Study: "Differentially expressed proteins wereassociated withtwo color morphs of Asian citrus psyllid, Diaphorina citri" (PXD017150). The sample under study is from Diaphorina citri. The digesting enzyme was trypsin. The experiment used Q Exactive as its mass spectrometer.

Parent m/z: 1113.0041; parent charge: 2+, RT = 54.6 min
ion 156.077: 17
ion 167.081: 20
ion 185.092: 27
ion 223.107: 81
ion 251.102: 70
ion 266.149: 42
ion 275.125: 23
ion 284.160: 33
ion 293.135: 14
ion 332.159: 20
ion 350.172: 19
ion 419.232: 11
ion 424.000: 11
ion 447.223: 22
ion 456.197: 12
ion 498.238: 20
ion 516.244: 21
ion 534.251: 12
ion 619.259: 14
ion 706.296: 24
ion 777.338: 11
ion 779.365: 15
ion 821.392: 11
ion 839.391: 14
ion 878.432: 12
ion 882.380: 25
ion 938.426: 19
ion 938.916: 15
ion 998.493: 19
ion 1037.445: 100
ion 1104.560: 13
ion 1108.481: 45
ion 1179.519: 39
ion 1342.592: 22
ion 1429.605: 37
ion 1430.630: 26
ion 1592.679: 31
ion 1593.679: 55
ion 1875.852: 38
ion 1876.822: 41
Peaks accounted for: y1 +H 156.077, y2 +H 293.135, y3 +Y 456.197, y4 +Y 619.259, y5 +S 706.296, y6 +A 777.338, y8 +PY 1037.445, y9 +A 1108.481, y10 +A 1179.519, y11 +Y 1342.592, y12 +S 1429.605, y13 +Y 1592.679, y16 +PSV 1875.852, y16++ 938.426, b2 +SY 251.102, b3 +V 350.172, b4 +P 447.223, b5 +S 534.251, y2-H2O 275.125, b3-H2O 332.159, b5-H2O 516.244, a2 223.107, int PS-H2O 167.081, int PS 185.092, int VPS-H2O 266.149, int VPS 284.160, y13 isotope 1593.679
Proposed peptides:
- SYVPSVYSYAAPYASYYHH	confident
Mods: none
Monoisotopic mass: 2223.9902 Da
Precursor mass error: +1.6 ppm
Backbone bonds with an ion: 16 of 18
Protein: Cuticle protein 12.5-like (LOC103511709, A0A1S3D5E8)
Protein positions: 137-155
Taxon: Diaphorina citri
Precursor neutral mass: 2223.994 Da